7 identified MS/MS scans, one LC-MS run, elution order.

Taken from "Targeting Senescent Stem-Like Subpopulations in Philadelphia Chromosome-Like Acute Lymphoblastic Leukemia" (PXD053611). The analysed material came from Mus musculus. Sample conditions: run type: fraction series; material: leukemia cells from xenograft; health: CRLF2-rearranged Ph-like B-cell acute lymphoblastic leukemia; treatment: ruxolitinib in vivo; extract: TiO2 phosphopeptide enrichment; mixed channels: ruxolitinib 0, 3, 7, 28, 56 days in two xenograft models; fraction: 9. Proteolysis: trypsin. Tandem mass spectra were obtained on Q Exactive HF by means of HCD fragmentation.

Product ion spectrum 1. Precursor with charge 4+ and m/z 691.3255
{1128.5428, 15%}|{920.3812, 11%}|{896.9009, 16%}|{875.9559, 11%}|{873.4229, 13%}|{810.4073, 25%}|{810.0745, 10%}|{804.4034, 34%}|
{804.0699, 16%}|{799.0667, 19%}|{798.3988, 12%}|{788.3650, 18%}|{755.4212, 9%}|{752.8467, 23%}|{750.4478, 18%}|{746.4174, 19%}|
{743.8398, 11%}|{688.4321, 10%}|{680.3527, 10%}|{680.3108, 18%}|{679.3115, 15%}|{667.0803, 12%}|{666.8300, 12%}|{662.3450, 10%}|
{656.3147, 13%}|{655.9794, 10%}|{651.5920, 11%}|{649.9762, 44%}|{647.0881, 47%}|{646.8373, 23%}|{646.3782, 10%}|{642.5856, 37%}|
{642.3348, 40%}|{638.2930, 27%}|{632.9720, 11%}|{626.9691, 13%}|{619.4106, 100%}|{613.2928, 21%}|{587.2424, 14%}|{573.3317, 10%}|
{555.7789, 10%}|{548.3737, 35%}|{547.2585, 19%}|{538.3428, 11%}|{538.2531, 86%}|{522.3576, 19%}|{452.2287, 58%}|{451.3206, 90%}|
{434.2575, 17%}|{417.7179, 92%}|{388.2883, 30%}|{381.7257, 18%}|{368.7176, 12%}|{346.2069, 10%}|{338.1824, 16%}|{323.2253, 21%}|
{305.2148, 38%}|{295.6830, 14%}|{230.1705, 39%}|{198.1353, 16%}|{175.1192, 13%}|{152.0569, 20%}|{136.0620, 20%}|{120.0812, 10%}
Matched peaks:
* 451.3206 = y1
* 522.3576 = y2
* 619.4106 = y3
* 434.2575 = b1
* 295.6830 = b2(2+)
* 417.7179 = b4(2+)
* 587.2424 = b7(2+)
* 688.4321 = y4-H3PO4
* 646.3782 = y9-H3PO4(2+)
* 746.4174 = y11-H3PO4(2+)
* 573.3317 = b2-NH3
* 452.2287 = b5-H3PO4(2+)
* 538.2531 = b7-H3PO4(2+)
* 638.2930 = b9-H3PO4(2+)
* 752.8467 = b11-H3PO4(2+)
* 788.3650 = b12-H3PO4(2+)
* 666.8300 = precursor-H3PO4(4+)
* 120.0812 = imm(F)
* 305.2148 = tag ion
* 667.0803 = precursor-H3PO4(4+) isotope
Proposed sequence: [+304.2071]-EREDS[+79.9663]GDAETQAFRS[+79.9663]PAK[+304.2071]
Certainty: 0.99
Close rivals: none close
Molecular formula: C97[13C]14H180N28[15N]4O45P2
Theoretical neutral mass: 2761.2607 Da
Bonds covered: 7 of 17
From protein: Bromodomain-containing protein 7 (Brd7, O88665)
Order taken from the database: E3-D4, S5-D7, A8-S15

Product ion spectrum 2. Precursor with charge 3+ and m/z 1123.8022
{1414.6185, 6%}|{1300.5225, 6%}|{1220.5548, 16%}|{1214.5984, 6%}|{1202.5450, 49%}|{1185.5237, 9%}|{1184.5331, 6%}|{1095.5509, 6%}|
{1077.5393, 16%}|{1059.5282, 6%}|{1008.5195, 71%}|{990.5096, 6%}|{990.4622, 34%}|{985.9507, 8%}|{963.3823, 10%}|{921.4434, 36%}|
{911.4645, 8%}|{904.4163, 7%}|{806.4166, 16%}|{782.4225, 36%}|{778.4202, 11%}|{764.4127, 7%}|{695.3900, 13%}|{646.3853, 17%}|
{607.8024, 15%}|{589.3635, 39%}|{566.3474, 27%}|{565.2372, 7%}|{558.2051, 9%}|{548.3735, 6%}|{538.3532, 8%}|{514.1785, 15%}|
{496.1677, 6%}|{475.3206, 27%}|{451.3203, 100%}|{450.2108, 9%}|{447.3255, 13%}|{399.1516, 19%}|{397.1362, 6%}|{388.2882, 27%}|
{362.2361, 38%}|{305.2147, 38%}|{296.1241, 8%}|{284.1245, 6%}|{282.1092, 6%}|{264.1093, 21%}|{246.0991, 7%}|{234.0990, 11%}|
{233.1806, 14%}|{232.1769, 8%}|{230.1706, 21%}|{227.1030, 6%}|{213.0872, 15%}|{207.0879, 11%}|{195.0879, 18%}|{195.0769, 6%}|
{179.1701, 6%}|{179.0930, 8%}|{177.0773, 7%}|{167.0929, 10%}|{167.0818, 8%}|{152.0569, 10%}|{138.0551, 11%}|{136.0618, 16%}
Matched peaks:
* 451.3203 = y1
* 566.3474 = y2
* 695.3900 = y3
* 782.4225 = y4
* 911.4645 = y5
* 1008.5195 = y6
* 362.2361 = b1
* 475.3206 = b2
* 589.3635 = b3
* 646.3853 = b4
* 764.4127 = y4-H2O
* 990.5096 = y6-H2O
* 1077.5393 = y7-H3PO4
* 1214.5984 = y8-H3PO4
* 607.8024 = y8-H3PO4(2+)
* 985.9507 = y16-H3PO4(2+)
* 904.4163 = b6-H2O
* 447.3255 = a2
* 167.0929 = int GH-CO
* 195.0879 = int GH
* 213.0872 = int PD
* 227.1030 = int PE
* 284.1245 = int PDA
* 399.1516 = int DPDA
* 514.1785 = int PDADD
* 558.2051 = int PESED
* 305.2147 = tag ion
Proposed sequence: [+304.2071]-GLNGC[+58.0055]DS[+79.9663]PDPDADDSVGHS[+79.9663]PESEDK[+304.2071]
Certainty: 0.90
Close rivals: none close
From protein: Myocyte-specific enhancer factor 2C (Mef2c, Q8CFN5)

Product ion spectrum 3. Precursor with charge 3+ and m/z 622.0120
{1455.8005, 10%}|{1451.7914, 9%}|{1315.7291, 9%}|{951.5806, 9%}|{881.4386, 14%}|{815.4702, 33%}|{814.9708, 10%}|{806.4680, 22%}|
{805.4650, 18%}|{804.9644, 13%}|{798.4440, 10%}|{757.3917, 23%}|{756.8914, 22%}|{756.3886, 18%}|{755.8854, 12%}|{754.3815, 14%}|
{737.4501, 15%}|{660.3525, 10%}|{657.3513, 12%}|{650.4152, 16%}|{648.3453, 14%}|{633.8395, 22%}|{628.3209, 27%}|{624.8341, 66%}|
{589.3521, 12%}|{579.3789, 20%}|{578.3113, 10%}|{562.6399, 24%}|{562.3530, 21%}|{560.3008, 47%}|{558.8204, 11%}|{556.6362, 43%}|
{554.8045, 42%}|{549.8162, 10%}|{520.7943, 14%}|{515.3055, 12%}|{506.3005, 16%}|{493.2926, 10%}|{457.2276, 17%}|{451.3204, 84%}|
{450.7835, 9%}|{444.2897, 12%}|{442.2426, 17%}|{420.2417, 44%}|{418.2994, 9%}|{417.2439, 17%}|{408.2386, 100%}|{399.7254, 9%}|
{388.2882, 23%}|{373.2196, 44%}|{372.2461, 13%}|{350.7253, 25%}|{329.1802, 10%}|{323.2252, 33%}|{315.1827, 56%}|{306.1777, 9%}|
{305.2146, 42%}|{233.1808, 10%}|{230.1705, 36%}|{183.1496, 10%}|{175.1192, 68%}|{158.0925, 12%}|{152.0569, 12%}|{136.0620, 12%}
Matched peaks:
* 451.3204 = y1
* 579.3789 = y2
* 650.4152 = y3
* 737.4501 = y4
* 951.5806 = y6
* 457.2276 = b5(2+)
* 562.3530 = y2-NH3
* 350.7253 = b4-H3PO4(2+)
* 815.4702 = b5-H3PO4
* 408.2386 = b5-H3PO4(2+)
* 515.3055 = b7-H3PO4(2+)
* 558.8204 = b8-H3PO4(2+)
* 1315.7291 = b10-H3PO4
* 589.3521 = precursor-H3PO4(3+)
* 305.2146 = tag ion
Proposed sequence: [+304.2071]-RLGS[+79.9663]DLTSAQK[+304.2071]
Certainty: 0.99
Close rivals: none close
Molecular formula: C64[13C]14H137N18[15N]4O27P
Theoretical neutral mass: 1863.0112 Da
Bonds covered: 5 of 10
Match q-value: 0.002
From protein: Golgin subfamily A member 3 (Golga3, P55937)
Order taken from the database: R1-D5, L6-T7

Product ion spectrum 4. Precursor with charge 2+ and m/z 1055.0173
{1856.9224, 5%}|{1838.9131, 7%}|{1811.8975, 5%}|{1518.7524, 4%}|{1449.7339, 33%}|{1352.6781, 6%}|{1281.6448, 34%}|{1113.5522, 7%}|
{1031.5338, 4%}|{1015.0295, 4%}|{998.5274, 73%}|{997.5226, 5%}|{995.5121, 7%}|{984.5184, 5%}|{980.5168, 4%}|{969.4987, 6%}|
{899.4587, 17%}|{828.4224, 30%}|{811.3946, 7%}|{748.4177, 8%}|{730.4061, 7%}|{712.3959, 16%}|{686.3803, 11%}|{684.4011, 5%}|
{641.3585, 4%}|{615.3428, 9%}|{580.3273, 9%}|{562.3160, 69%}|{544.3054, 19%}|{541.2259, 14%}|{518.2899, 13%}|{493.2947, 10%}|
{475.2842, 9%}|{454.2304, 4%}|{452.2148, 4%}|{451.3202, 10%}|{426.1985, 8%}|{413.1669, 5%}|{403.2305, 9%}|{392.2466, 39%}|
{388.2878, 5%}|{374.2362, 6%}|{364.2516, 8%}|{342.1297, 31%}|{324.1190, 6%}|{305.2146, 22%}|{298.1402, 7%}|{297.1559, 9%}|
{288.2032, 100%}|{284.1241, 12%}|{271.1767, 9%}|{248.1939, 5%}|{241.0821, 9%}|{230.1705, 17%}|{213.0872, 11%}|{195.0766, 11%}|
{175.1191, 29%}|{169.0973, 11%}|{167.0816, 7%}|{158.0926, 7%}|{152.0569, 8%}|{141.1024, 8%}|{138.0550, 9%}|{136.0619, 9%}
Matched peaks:
* 175.1191 = y1
* 288.2032 = y2
* 403.2305 = y3
* 828.4224 = y7
* 899.4587 = y8
* 998.5274 = y9
* 1113.5522 = y10
* 1281.6448 = y12
* 1352.6781 = y13
* 1449.7339 = y14
* 392.2466 = b1
* 493.2947 = b2
* 158.0926 = y1-NH3
* 271.1767 = y2-NH3
* 811.3946 = y7-NH3
* 980.5168 = y9-H2O
* 1518.7524 = y15-H3PO4
* 475.2842 = b2-H2O
* 562.3160 = b3-H3PO4
* 730.4061 = b5-H3PO4
* 364.2516 = a1
* 141.1024 = int PA-CO
* 169.0973 = int PA
* 284.1241 = int PAD
* 297.1559 = int PAQ
* 426.1985 = int PAQE
* 452.2148 = int PAPAD
* 454.2304 = int PADVA
* 541.2259 = int PAQED
* 305.2146 = tag ion
Proposed sequence: [+304.2071]-STS[+79.9663]PAPADVAPAQEDLR
Certainty: 0.99
Close rivals: none close
Molecular formula: C80[13C]7H143N22[15N]2O34P
Theoretical neutral mass: 2108.0112 Da
Bonds covered: 12 of 16
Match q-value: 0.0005
From protein: Ras GTPase-activating protein-binding protein 1 (G3bp1, P97855)
Order taken from the database: P6-A7, P11-E14

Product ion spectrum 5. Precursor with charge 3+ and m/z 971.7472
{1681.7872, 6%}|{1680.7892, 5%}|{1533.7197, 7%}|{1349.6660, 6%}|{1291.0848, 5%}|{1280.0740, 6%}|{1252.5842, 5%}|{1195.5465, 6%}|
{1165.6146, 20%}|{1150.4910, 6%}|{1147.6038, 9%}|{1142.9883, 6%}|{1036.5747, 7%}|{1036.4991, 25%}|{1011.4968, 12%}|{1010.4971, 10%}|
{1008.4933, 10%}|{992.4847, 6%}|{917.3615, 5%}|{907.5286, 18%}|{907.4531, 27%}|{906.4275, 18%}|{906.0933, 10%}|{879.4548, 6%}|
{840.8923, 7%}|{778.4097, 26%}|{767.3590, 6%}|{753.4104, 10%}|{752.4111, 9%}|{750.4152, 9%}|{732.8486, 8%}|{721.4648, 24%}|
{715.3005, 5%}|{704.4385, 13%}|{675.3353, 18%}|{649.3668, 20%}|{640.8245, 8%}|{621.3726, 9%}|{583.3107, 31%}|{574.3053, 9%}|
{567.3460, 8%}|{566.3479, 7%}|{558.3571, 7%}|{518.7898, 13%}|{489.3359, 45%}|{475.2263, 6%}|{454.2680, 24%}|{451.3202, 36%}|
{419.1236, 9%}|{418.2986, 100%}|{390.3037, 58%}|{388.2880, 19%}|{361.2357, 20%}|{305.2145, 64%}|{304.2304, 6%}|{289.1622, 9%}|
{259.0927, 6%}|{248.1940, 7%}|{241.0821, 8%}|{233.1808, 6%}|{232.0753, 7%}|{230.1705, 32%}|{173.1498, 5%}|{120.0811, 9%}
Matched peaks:
* 451.3202 = y1
* 721.4648 = y4
* 361.2357 = y4(2+)
* 907.5286 = y6
* 454.2680 = y6(2+)
* 1036.5747 = y7
* 518.7898 = y7(2+)
* 1165.6146 = y8
* 583.3107 = y8(2+)
* 640.8245 = y9(2+)
* 418.2986 = b1
* 489.3359 = b2
* 704.4385 = y4-NH3
* 1147.6038 = y8-H2O
* 574.3053 = y8-H2O(2+)
* 1349.6660 = y10-H3PO4
* 675.3353 = y10-H3PO4(2+)
* 732.8486 = y11-H3PO4(2+)
* 390.3037 = a1
* 241.0821 = int EE-H2O
* 259.0927 = int EE
* 120.0811 = imm(F)
* 305.2145 = tag ion
Proposed sequence: [+304.2071]-IAC[+58.0055]EEEFS[+79.9663]DS[+79.9663]DEEGEGGRK[+304.2071]
Certainty: 0.90
Close rivals: none close
From protein: Histone deacetylase 1 (Hdac1, O09106)

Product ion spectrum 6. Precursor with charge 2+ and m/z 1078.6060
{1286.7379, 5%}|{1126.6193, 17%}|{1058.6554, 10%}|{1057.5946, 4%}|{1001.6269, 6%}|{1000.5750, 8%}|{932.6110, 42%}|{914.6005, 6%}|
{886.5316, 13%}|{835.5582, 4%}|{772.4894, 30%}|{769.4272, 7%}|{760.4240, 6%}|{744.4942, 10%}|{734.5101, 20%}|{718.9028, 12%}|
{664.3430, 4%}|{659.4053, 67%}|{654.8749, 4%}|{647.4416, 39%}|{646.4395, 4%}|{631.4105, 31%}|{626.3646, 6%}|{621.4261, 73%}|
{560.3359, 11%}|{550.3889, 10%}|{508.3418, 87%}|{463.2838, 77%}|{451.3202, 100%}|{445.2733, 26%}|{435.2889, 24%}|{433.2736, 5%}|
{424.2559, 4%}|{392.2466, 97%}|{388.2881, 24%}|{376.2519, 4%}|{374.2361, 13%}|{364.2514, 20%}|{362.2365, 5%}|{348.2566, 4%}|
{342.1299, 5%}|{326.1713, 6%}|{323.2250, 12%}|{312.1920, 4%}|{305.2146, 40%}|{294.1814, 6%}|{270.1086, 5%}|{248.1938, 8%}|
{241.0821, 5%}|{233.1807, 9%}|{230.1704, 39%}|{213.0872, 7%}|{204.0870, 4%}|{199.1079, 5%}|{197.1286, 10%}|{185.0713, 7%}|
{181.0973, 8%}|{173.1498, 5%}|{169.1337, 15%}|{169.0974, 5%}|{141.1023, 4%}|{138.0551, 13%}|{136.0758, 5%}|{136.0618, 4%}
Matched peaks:
* 451.3202 = y1
* 508.3418 = y2
* 621.4261 = y3
* 734.5101 = y4
* 835.5582 = y5
* 932.6110 = y6
* 392.2466 = b1
* 463.2838 = b2
* 560.3359 = b3
* 659.4053 = b4
* 772.4894 = b5
* 886.5316 = b6
* 1000.5750 = b7
* 1057.5946 = b8
* 914.6005 = y6-H2O
* 1001.6269 = y7-H3PO4
* 1058.6554 = y8-H3PO4
* 1286.7379 = y10-H3PO4
* 445.2733 = b2-H2O
* 1126.6193 = b9-H3PO4
* 364.2514 = a1
* 435.2889 = a2
* 631.4105 = a4
* 744.4942 = a5
* 141.1023 = int AP-CO
* 169.0974 = int AP
* 169.1337 = int PV-CO
* 181.0973 = int PT-H2O
* 197.1286 = int PV
* 199.1079 = int PT
* 294.1814 = int PTI-H2O
* 312.1920 = int PTI
* 424.2559 = int PVIN
* 305.2146 = tag ion
Proposed sequence: [+304.2071]-SAPVINNGS[+79.9663]PTILGK[+304.2071]
Certainty: 0.99
Close rivals: none close
Molecular formula: C80[13C]14H161N20[15N]4O30P
Theoretical neutral mass: 2155.1899 Da
Bonds covered: 14 of 14
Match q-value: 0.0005
From protein: Metastasis-associated protein MTA1 (Mta1, Q8K4B0)
Order taken from the database: none

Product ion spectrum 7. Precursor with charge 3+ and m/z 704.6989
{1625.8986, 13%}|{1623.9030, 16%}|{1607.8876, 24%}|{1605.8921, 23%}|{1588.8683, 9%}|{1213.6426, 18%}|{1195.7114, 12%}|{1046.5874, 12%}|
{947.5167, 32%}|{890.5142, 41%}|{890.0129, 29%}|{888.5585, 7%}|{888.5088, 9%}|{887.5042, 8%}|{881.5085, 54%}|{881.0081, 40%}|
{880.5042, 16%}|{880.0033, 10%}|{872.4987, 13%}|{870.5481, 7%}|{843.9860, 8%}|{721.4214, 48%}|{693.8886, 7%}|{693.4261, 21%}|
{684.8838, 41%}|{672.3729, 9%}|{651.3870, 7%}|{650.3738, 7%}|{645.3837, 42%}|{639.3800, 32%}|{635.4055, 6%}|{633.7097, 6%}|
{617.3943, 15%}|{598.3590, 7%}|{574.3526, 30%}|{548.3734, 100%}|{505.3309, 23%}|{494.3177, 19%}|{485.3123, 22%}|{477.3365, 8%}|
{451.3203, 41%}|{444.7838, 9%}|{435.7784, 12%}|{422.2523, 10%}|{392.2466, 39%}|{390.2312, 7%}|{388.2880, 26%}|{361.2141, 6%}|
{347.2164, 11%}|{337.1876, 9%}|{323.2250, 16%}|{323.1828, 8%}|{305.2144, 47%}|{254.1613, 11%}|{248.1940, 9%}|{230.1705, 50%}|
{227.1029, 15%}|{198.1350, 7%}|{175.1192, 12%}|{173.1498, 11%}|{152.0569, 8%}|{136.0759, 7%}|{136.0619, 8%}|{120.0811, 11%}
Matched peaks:
* 451.3203 = y1
* 548.3734 = y2
* 392.2466 = b1
* 505.3309 = b2
* 617.3943 = y3-H3PO4
* 870.5481 = y5-H3PO4
* 435.7784 = y5-H3PO4(2+)
* 485.3123 = y6-H3PO4(2+)
* 1195.7114 = y8-H3PO4
* 598.3590 = y8-H3PO4(2+)
* 574.3526 = b3-H3PO4
* 721.4214 = b4-H3PO4
* 947.5167 = b6-H3PO4
* 1046.5874 = b7-H3PO4
* 650.3738 = b9-H3PO4(2+)
* 477.3365 = a2
* 120.0811 = imm(F)
* 305.2144 = tag ion
Proposed sequence: [+304.2071]-SIS[+79.9663]FPEVPRS[+79.9663]PK[+304.2071]
Certainty: 0.99
Close rivals: none close
Molecular formula: C77[13C]14H150N18[15N]4O30P2
Theoretical neutral mass: 2111.0715 Da
Bonds covered: 4 of 11
From protein: Supervillin (Svil, Q8K4L3)
Order taken from the database: S3-S10